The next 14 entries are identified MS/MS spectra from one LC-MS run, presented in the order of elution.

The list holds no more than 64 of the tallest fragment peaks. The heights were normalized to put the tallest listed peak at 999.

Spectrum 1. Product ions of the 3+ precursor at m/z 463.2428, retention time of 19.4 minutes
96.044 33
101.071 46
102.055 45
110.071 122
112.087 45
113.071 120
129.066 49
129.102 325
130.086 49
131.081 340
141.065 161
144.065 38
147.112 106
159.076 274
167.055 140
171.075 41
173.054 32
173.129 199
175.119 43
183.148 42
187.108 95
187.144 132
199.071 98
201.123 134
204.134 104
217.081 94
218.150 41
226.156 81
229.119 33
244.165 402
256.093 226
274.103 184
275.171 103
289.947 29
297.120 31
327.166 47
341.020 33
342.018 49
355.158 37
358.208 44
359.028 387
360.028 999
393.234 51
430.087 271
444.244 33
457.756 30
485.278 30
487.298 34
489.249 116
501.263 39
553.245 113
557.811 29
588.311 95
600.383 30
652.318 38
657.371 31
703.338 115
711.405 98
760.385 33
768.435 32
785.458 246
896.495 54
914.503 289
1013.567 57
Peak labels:
  147.112 y1
  244.165 y2
  487.298 y4
  600.383 y5
  785.458 y7
  393.234 y7++
  914.503 y8
  457.756 y8++
  1013.567 y9
  557.811 y10++
  159.076 b2
  274.103 b3
  129.102 y1-H2O
  130.086 y1-NH3
  226.156 y2-H2O
  768.435 y7-NH3
  896.495 y8-H2O
  141.065 b2-H2O
  256.093 b3-H2O
  131.081 a2
  485.278 internal QIRS
  101.071 immonium Q
  102.055 immonium E
  112.087 immonium R-NH3
Leading candidate: TGDTVEGQIRSPK
Probability correct: 0.99
Mass error: -2.7 ppm
Share of listed intensity explained: 42%
Measured neutral mass: 1386.707 Da

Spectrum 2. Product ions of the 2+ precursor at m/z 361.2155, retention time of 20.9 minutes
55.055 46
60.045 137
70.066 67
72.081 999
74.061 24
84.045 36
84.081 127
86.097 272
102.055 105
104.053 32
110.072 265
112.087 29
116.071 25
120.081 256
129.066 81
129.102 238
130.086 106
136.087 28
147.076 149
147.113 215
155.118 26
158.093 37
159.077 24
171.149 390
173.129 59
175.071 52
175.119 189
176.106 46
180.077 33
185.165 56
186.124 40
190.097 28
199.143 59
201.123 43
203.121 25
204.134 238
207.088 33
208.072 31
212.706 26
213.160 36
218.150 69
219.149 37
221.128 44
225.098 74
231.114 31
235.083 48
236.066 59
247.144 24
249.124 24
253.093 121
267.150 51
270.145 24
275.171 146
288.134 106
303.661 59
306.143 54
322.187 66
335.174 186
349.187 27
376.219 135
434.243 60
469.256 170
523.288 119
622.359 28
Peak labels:
  147.113 y1
  218.150 y2
  275.171 y3
  376.219 y4
  523.288 y5
  622.359 y6
  199.143 b2
  129.102 y1-H2O
  130.086 y1-NH3
  201.123 y2-NH3
  171.149 a2
  288.134 internal FTG-H2O
  306.143 internal FTG
  72.081 immonium V
  74.061 immonium T
  84.081 immonium K-NH3
  120.081 immonium F
Leading candidate: VVFTGAK
Probability correct: 0.99
Mass error: -0.8 ppm
Share of listed intensity explained: 48%
Measured neutral mass: 720.416 Da

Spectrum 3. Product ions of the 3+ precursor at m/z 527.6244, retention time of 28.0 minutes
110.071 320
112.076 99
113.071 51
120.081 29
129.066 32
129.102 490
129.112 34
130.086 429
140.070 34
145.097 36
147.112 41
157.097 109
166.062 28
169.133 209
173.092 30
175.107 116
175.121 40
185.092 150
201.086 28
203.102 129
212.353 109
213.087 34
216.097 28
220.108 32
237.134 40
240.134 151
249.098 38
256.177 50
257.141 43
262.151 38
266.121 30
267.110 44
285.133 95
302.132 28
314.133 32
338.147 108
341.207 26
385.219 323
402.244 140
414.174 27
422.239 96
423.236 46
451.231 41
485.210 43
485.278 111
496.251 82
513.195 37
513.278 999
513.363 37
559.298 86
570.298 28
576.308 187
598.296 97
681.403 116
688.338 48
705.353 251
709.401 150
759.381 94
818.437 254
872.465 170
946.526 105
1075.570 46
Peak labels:
  147.112 y1
  422.239 y3
  559.298 y4
  688.338 y5
  759.381 y6
  872.465 y7
  256.177 b2
  385.219 b3
  513.278 b4
  257.141 b4++
  709.401 b6
  129.102 y1-H2O
  130.086 y1-NH3
  120.081 b2-NH3++
  496.251 b4-NH3
  129.112 a1
  681.403 a6
  173.092 internal AE-CO
  201.086 internal AE
  249.098 internal EH-H2O
  267.110 internal EH
  285.133 internal HF
  338.147 internal AEH
  414.174 internal EHF
  451.231 internal LAEH
  485.210 internal AEHF
  110.071 immonium H
Leading candidate: RVEQPVLAEHFQK
Probability correct: 0.99
Mass error: +2.7 ppm
Share of listed intensity explained: 58%
From protein: DNA polymerase III subunit gamma/tau (dnaX, A0A1I7MVL8)
Measured neutral mass: 1579.851 Da

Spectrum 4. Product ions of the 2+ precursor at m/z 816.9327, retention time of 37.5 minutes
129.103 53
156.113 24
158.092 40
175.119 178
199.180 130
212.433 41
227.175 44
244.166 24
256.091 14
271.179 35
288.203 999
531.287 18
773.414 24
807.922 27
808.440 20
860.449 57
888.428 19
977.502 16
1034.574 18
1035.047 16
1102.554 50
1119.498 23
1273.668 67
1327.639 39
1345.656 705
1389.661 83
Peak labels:
  175.119 y1
  288.203 y2
  531.287 y4
  773.414 y6
  227.175 b2
  860.449 b8
  1345.656 b12
  158.092 y1-NH3
  271.179 y2-NH3
  1389.661 y12-NH3
  1327.639 b12-H2O
  199.180 a2
  807.922 parent-H2O++
Leading candidate: IISSTSRDLEQDIR
Probability correct: 0.90
Mass error: +1.8 ppm
Share of listed intensity explained: 86%
From protein: Two-component system, NtrC family, nitrogen regulation response regulator NtrX (SAMN04488557_4015, A0A1I7NWG6)
Measured neutral mass: 1631.851 Da

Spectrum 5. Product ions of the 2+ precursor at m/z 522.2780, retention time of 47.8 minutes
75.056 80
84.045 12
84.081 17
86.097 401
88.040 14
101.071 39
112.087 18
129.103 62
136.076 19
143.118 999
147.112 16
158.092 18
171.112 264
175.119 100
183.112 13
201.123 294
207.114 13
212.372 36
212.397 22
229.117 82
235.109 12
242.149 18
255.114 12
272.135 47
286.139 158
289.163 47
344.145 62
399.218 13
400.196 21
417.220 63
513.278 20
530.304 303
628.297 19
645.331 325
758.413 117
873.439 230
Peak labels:
  175.119 y1
  289.163 y2
  417.220 y3
  530.304 y4
  645.331 y5
  758.413 y6
  873.439 y7
  171.112 b2
  286.139 b3
  399.218 b4
  158.092 y1-NH3
  272.135 y2-NH3
  400.196 y3-NH3
  628.297 y5-NH3
  143.118 a2
  201.123 internal ID-CO
  229.117 internal ID
  242.149 internal LQ
  344.145 internal DID
  84.045 immonium Q-NH3
  86.097 immonium L/I
  88.040 immonium D
  101.071 immonium Q
  112.087 immonium R-NH3
Leading candidate: GIDIDLQNR
Probability correct: 0.99
Mass error: +0.7 ppm
Share of listed intensity explained: 92%
Measured neutral mass: 1042.541 Da

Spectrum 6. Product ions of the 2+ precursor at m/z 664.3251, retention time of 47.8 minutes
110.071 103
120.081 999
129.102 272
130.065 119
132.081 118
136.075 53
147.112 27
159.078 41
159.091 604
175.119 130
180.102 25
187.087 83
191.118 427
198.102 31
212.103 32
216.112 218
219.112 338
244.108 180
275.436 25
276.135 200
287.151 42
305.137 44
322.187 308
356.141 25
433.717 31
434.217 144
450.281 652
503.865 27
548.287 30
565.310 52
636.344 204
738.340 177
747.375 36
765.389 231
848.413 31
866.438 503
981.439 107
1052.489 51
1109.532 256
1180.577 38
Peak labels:
  147.112 y1
  450.281 y3
  565.310 y4
  636.344 y5
  765.389 y6
  866.438 y7
  433.717 y7++
  1109.532 y9
  1180.577 y10
  219.112 b2
  276.135 b3
  129.102 y1-H2O
  548.287 y4-NH3
  747.375 y6-H2O
  848.413 y7-H2O
  191.118 a2
  216.112 internal GW-CO
  244.108 internal GW
  120.081 immonium F
  159.091 immonium W
Leading candidate: FAGWTEADFRK
Probability correct: 0.99
Mass error: -0.0 ppm
Share of listed intensity explained: 76%
Measured neutral mass: 1326.636 Da

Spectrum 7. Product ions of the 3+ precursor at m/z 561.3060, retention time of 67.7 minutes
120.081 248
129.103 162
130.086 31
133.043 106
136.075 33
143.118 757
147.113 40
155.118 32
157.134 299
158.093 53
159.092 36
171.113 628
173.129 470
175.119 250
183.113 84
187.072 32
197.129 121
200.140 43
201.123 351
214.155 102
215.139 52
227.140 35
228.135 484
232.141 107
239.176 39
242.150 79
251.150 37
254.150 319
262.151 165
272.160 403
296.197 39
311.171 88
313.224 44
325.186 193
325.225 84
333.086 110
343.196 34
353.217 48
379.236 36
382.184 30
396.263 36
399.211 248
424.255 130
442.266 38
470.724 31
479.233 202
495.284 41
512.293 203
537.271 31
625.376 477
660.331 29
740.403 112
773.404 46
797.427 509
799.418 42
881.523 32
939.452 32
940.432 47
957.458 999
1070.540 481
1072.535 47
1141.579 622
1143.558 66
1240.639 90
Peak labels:
  175.119 y1
  262.151 y2
  399.211 y3
  512.293 y4
  625.376 y5
  740.403 y6
  797.427 y7
  957.458 y8
  479.233 y8++
  1070.540 y9
  1141.579 y10
  1240.639 y11
  171.113 b2
  228.135 b3
  442.266 b5
  158.093 y1-NH3
  382.184 y3-NH3
  939.452 y8-H2O
  940.432 y8-NH3
  470.724 y8-NH3++
  424.255 b5-H2O
  143.118 a2
  200.140 a3
  173.129 internal TV-CO
  183.113 internal TV-H2O
  197.129 internal LT-H2O
  201.123 internal TV
  215.139 internal LT
  242.150 internal AGL
  251.150 internal LH
  254.150 internal GLT-H2O
  272.160 internal GLT
  333.086 internal C[Carbamidomethyl]GD
  343.196 internal AGLT
  133.043 immonium C(cam)
Leading candidate: VAGLTVAIC[Carbamidomethyl]GDILHSR
Probability correct: 0.99
Mass error: -1.2 ppm
Share of listed intensity explained: 81%
From protein: Aspartate carbamoyltransferase (pyrB, N0BDX5)
Measured neutral mass: 1680.896 Da

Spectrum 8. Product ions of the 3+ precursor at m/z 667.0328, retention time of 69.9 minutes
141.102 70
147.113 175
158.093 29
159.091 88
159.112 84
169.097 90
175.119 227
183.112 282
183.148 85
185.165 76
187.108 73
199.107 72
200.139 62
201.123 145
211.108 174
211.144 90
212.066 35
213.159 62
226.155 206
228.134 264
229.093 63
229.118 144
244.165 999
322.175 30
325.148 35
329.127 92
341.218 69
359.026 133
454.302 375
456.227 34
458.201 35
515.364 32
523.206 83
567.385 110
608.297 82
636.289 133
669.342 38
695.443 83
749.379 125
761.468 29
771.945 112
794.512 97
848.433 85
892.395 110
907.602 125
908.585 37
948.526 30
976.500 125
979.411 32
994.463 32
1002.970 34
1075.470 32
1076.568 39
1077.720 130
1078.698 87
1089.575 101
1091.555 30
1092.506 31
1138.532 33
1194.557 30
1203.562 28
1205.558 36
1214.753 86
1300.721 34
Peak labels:
  147.113 y1
  244.165 y2
  454.302 y4
  567.385 y5
  695.443 y6
  794.512 y7
  907.602 y8
  1214.753 y11
  771.945 y14++
  228.134 b2
  979.411 b9
  1205.558 b11
  226.155 y2-H2O
  211.108 b2-NH3
  325.148 b3-NH3
  1075.470 b10-NH3
  200.139 a2
  141.102 internal PA-CO
  169.097 internal PA
  183.148 internal LP-CO
  185.165 internal LV-CO
  211.144 internal LP
  213.159 internal LV
  229.093 internal NN
  329.127 internal PAC[Carbamidomethyl]
  341.218 internal LVQ
  523.206 internal PAC[Carbamidomethyl]HG
  636.289 internal PAC[Carbamidomethyl]HGI
Leading candidate: LNNDPAC[Carbamidomethyl]HGILVQLPLPK
Probability correct: 0.99
Mass error: +2.3 ppm
Share of listed intensity explained: 59%
From protein: Bifunctional protein FolD (folD, N0B937)
Measured neutral mass: 1998.077 Da

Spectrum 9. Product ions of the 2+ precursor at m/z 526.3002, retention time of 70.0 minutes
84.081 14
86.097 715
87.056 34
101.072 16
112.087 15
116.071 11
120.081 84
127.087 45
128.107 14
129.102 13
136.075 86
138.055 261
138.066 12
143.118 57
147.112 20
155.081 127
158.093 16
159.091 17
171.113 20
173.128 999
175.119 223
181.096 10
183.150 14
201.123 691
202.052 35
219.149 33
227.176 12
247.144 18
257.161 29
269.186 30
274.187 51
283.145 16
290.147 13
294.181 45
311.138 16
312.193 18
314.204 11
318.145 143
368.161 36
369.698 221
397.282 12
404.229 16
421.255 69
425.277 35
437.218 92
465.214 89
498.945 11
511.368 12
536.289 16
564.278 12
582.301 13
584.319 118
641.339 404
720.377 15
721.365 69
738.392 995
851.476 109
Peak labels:
  175.119 y1
  274.187 y2
  421.255 y3
  584.319 y4
  641.339 y5
  738.392 y6
  369.698 y6++
  851.476 y7
  201.123 b2
  314.204 b3
  158.093 y1-NH3
  257.161 y2-NH3
  404.229 y3-NH3
  721.365 y6-NH3
  173.128 a2
  127.087 internal PG-CO
  155.081 internal PG
  219.149 internal FV-CO
  227.176 internal LL
  247.144 internal FV
  283.145 internal YF-CO
  311.138 internal YF
  318.145 internal PGY
  368.161 internal GYF
  465.214 internal PGYF
  564.278 internal PGYFV
  86.097 immonium L/I
  112.087 immonium R-NH3
  120.081 immonium F
  136.075 immonium Y
Leading candidate: SLLPGYFVR
Probability correct: 0.99
Mass error: -0.4 ppm
Share of listed intensity explained: 86%
Measured neutral mass: 1050.586 Da

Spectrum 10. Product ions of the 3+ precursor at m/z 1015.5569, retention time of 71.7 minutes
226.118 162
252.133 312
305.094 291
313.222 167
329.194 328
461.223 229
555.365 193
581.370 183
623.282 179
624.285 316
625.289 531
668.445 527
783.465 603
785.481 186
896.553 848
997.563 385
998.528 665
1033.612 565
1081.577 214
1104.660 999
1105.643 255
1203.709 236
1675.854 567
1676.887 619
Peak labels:
  329.194 y3
  668.445 y6
  783.465 y7
  896.553 y8
  1033.612 y9
  1104.660 y10
  1203.709 y11
  1675.854 y16
  313.222 b3
  555.365 b5
  785.481 b7
Leading candidate: AKINKVMVGESLVGDGNEVAHIDLIIGPR
Probability correct: 0.90
Mass error: +0.0 ppm
Share of listed intensity explained: 55%
Measured neutral mass: 3043.649 Da

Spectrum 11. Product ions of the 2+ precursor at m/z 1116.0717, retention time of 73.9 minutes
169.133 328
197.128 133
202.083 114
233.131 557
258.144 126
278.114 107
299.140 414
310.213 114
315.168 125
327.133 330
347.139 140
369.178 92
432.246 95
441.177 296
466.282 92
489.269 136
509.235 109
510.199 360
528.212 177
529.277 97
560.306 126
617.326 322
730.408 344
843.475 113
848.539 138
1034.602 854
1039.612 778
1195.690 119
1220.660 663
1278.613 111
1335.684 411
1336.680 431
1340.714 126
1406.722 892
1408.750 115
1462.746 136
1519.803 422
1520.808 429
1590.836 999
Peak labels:
  466.282 y3
  848.539 y7
  1034.602 y9
  1220.660 y11
  1335.684 y12
  1406.722 y13
  1519.803 y14
  1590.836 y15
  327.133 b2
  441.177 b3
  528.212 b4
  843.475 y16-H2O++
  510.199 b4-H2O
  299.140 a2
  202.083 internal NS
  278.114 internal YN
  315.168 internal NSI
  1336.680 y12 M+1
  1520.808 y14 M+1
Leading candidate: YYNSIAIADADGEILGVYRK
Probability correct: 0.99
Mass error: +0.8 ppm
Share of listed intensity explained: 64%
From protein: N-carbamoylputrescine amidase (SAMN04488557_3332, A0A1I7NSX8)
Measured neutral mass: 2230.129 Da

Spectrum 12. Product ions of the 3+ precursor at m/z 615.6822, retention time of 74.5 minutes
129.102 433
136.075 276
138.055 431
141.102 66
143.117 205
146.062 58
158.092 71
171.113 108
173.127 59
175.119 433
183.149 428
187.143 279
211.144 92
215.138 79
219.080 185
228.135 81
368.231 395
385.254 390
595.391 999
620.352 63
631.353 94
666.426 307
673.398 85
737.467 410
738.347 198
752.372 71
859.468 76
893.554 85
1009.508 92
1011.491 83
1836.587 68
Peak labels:
  175.119 y1
  385.254 y3
  595.391 y5
  666.426 y6
  737.467 y7
  893.554 y9
  738.347 b6
  1009.508 b9
  158.092 y1-NH3
  368.231 y3-NH3
  143.117 internal VA-CO
  171.113 internal VA
  183.149 internal PL-CO
  187.143 internal LT-CO
  211.144 internal PL
  215.138 internal LT
  228.135 internal GVA
Leading candidate: M[Oxidation]DKFTVLTGVAAPLPIR
Probability correct: 0.99
Mass error: +1.0 ppm
Share of listed intensity explained: 69%
Measured neutral mass: 1844.025 Da

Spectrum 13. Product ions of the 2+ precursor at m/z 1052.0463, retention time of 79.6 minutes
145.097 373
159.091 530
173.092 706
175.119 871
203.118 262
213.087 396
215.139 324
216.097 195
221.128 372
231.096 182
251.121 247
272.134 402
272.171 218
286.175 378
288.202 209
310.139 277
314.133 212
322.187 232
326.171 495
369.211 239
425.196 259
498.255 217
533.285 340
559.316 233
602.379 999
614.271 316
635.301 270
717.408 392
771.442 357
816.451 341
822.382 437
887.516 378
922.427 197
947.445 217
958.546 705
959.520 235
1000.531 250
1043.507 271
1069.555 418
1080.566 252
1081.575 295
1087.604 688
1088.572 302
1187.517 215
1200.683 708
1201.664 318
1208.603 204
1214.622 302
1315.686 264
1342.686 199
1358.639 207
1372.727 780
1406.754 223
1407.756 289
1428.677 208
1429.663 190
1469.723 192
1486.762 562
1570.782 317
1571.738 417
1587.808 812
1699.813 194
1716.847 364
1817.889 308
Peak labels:
  602.379 y4
  717.408 y5
  887.516 y7
  958.546 y8
  1087.604 y9
  1200.683 y10
  1315.686 y11
  1372.727 y12
  1486.762 y13
  1587.808 y14
  1716.847 y15
  1817.889 y16
  173.092 b2
  286.175 b3
  1469.723 y13-NH3
  1570.782 y14-NH3
  1699.813 y15-NH3
  369.211 b4-H2O
  498.255 b5-H2O
  145.097 a2
  1043.507 parent-NH3++
  213.087 internal TE-H2O
  215.139 internal LT
  216.097 internal TN
  231.096 internal TE
  159.091 immonium W
Leading candidate: TALTETNGDIEAAVDWLRK
Probability correct: 0.90
Mass error: +6.5 ppm
Share of listed intensity explained: 50%
From protein: Elongation factor Ts (tsf, A0A1I7NFY4)
Measured neutral mass: 2102.078 Da

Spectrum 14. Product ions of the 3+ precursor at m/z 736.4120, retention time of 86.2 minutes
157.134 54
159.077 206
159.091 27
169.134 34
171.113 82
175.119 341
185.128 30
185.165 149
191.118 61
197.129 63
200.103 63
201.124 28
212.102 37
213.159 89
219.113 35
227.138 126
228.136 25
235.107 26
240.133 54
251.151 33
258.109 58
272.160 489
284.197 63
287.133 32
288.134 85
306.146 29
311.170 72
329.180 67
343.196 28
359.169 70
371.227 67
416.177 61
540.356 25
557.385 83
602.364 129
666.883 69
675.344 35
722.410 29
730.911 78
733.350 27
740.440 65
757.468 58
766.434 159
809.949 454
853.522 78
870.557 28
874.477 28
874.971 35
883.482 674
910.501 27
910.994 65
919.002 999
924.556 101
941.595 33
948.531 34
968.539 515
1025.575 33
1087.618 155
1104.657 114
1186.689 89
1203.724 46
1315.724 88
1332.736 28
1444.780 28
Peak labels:
  175.119 y1
  557.385 y4
  757.468 y6
  870.557 y7
  941.595 y8
  1104.657 y9
  1203.724 y10
  602.364 y10++
  968.539 y17++
  159.077 b2
  272.160 b3
  540.356 y4-NH3
  740.440 y6-NH3
  853.522 y7-NH3
  924.556 y8-NH3
  1087.618 y9-NH3
  1186.689 y10-NH3
  287.133 internal SAQ
  288.134 internal AFS-H2O
  306.146 internal AFS
Leading candidate: SAIIAFSAQDVYALAELIRR
Probability correct: 0.90
Mass error: +1.4 ppm
Share of listed intensity explained: 38%
From protein: Helicase (HYPDE_38983, N0BGA4)
Measured neutral mass: 2206.214 Da

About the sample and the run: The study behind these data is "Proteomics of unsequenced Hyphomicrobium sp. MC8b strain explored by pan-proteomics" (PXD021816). The biological source of the sample is Hyphomicrobium sp. MC8b. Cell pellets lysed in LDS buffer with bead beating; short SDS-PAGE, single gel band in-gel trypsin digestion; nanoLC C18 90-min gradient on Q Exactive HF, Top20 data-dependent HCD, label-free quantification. The sample: strain: MC8b; material: cells; medium: mineral minimal medium; time: exponential phase; genome: PRJEB40967. Digested with trypsin. Measurements were performed with Q Exactive HF as the instrument.